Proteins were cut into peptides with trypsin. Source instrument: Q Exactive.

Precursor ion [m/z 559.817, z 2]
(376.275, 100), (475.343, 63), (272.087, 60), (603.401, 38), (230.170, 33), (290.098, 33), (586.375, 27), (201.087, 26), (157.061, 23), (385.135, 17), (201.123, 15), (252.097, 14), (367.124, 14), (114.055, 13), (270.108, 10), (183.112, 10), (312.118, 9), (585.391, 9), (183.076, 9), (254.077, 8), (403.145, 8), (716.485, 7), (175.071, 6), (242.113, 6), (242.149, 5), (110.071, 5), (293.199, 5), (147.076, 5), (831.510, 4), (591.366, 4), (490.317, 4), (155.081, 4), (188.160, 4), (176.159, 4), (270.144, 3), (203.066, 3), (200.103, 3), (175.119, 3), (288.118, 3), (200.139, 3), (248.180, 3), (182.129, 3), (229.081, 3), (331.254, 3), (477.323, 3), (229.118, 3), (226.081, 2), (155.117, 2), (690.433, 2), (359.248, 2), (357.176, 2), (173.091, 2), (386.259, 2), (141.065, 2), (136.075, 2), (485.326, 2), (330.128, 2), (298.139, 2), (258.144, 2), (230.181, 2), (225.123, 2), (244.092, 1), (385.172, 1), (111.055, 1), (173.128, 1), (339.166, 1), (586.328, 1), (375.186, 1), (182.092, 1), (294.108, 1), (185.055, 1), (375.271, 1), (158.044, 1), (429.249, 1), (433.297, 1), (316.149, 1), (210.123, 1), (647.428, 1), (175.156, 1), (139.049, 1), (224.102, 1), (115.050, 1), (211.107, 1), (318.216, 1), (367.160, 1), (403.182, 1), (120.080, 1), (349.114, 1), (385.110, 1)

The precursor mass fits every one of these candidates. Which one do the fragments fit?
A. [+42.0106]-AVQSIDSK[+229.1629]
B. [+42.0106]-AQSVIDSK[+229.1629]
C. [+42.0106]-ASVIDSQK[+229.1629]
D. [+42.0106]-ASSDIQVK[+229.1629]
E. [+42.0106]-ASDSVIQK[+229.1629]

Choose D, [+42.0106]-ASSDIQVK[+229.1629]. Match counts for b and y ions: 2 for A, 3 for B, 4 for C, 9 for D and 5 for E.

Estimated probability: 99%
What each peak is: y1 at 376.28 | y2 at 475.34 | y3 at 603.40 | y4 at 716.49 | y5 at 831.51 | b1 at 114.06 | b2 at 201.09 | b3 at 288.12 | b4 at 403.15 | y1-NH3 at 359.25 | y3-H2O at 585.39 | y3-NH3 at 586.38 | b2-H2O at 183.08 | b3-H2O at 270.11 | b4-H2O at 385.14 | a2 at 173.09 | internal SS-CO at 147.08 | internal SS-H2O at 157.06 | internal SS at 175.07 | internal SD-H2O at 185.06 | internal DI-CO at 201.12 | internal SD at 203.07 | internal DI at 229.12 | internal IQ at 242.15 | internal SSD-H2O at 272.09 | internal SSD at 290.10 | internal SDI-H2O at 298.14 | internal SDI at 316.15 | internal DIQ at 357.18 | internal SSDI at 403.18 | intact tag at 230.17